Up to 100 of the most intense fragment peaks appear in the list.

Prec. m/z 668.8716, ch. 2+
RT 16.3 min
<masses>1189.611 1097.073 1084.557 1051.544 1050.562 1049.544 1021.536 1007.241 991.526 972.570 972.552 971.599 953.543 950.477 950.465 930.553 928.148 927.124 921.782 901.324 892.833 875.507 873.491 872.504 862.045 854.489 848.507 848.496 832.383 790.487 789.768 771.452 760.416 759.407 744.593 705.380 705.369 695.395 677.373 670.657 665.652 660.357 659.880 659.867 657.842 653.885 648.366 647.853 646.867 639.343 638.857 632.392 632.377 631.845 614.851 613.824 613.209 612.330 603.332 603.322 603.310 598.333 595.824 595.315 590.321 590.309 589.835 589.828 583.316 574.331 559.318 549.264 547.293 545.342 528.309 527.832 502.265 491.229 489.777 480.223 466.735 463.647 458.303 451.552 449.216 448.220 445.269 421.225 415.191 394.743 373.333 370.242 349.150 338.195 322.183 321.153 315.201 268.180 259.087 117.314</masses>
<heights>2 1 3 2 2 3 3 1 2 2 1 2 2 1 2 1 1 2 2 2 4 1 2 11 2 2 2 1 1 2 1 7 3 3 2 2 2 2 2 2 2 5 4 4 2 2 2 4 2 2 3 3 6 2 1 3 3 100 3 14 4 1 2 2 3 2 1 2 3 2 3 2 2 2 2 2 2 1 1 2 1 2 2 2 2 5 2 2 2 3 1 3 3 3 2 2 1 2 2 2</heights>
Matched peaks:
y4 458.303
y5 545.342
y6 632.377
y7++ 394.743
y8++ 445.269
b4 349.150
b5 448.220
b6 549.264
b7 705.369
b10 950.465
b11 1049.544
b12++ 603.322
y3-NH3 370.242
y5-NH3 528.309
y7-NH3 771.452
y8-NH3 872.504
y11-NH3++ 603.332
y12-NH3++ 631.845
b10-H2O++ 466.735
a7 677.373
prec-H2O++ 659.867
prec-NH3++ 660.357
Proposed peptide: GGAYVTRSSAVRL
ID confidence: 0.99
Molecular formula: C57H97N19O18 | Theoretical neutral mass: 1335.7259 Da | Share of listed intensity explained: 25% | Protein match: Vimentin (Vim, P20152) | Residues: 58-70 | Organism: Mus musculus | Order not fixed by the main ion series: G1-Y4

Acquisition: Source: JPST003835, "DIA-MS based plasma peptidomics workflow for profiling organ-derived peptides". The biological source of the sample is Mus musculus. Protease: none. The instrument in this experiment was timsTOF HT.